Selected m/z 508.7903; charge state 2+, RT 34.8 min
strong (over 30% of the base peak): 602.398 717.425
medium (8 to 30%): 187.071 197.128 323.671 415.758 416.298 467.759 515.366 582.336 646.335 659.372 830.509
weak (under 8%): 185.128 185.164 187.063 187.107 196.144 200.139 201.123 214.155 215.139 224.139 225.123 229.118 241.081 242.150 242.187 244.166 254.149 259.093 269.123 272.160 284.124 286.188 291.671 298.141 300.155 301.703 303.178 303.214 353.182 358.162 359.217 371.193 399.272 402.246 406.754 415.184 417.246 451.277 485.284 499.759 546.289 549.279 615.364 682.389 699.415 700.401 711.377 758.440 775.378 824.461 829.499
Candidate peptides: {"DAIDSVLKR": "99%"}
Modified residues: none | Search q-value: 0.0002
Peaks accounted for: 185.13 AI internal | 187.07 b2 | 187.11 SV internal | 201.12 ID-CO internal | 229.12 ID internal | 242.19 LK internal | 272.16 a3 | 286.19 y2-NH3 | 300.16 b3 | 301.70 y5^2 | 303.21 y2 | 359.22 y6^2 | 399.27 y3-NH3 | 406.75 y7-H2O^2 | 415.18 b4 | 415.76 y7^2 | 416.30 y3 | 451.28 y8^2 | 515.37 y4 | 602.40 y5 | 699.42 y6-H2O | 700.40 y6-NH3 | 717.43 y6 | 830.51 y7

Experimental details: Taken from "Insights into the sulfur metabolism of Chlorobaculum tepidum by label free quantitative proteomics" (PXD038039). Species of origin: Chlorobaculum tepidum TLS. Sample details: material: extracellular sulfur globules; time: 20 hours post incubation. Peptides were produced with trypsin as the protease. Peptides were fragmented with HCD.